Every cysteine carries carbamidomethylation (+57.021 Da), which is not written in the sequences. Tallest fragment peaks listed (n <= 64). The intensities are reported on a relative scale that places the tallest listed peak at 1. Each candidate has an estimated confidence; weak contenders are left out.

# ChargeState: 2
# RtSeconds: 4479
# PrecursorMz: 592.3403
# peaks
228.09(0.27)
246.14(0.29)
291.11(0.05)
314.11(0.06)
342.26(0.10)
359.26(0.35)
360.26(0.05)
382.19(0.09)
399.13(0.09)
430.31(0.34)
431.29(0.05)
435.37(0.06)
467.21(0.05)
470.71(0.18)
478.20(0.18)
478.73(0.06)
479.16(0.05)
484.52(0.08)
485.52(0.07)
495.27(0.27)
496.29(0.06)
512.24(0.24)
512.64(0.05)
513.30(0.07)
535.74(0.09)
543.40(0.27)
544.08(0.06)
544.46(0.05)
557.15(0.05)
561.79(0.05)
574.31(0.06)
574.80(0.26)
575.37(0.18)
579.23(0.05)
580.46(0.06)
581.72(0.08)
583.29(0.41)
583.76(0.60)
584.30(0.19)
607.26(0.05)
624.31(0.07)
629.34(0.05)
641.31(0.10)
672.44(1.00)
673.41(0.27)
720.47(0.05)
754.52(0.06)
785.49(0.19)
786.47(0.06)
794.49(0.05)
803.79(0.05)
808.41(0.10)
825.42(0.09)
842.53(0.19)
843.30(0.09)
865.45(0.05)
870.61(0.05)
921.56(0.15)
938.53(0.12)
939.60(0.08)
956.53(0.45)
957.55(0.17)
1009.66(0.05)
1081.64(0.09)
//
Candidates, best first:
  LNNGIELAIAR (very strong)
Molecular formula: C51H90N16O16 | Error: -5.1 ppm | Cleavages seen: 10 of 10 | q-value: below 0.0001 | Order taken from the database: none
Fragment annotation: b2 = 228.09 | y2 = 246.14 | a3 = 314.11 | b3 or y3-NH3 = 342.26 | y3 = 359.26 | y3 isotope = 360.26 | b4-NH3 = 382.19 | b4 = 399.13 | y4 = 430.31 | y4 isotope = 431.29 | y9 2+ = 478.73 | b5-NH3 = 495.27 | b5-NH3 isotope = 496.29 | b5 = 512.24 | y10 2+ = 535.74 | y5 = 543.40 | parent-H2O 2+ = 583.76 | b6-NH3 = 624.31 | b6 = 641.31 | y6 = 672.44 | y6 isotope = 673.41 | b7 = 754.52 | y7 = 785.49 | y7 isotope = 786.47 | b8-NH3 = 808.41 | b8 = 825.42 | y8 = 842.53 | b9-NH3 = 921.56 | b9 = 938.53 | y9 = 956.53 | y9 isotope = 957.55 | b10 = 1009.66

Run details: Material from Prymnesium parvum was analysed. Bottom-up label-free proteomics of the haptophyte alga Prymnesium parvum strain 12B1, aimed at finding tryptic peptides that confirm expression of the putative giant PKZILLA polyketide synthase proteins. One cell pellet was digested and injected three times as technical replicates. Sample details: strain: 12B1; material: lyophilized cell pellet; extract: tryptic peptides (urea/SDS lysate). The enzyme used for digestion was trypsin. These are CID spectra acquired on Orbitrap Fusion. Low-resolution MS/MS; allow 0.5 m/z on fragment masses.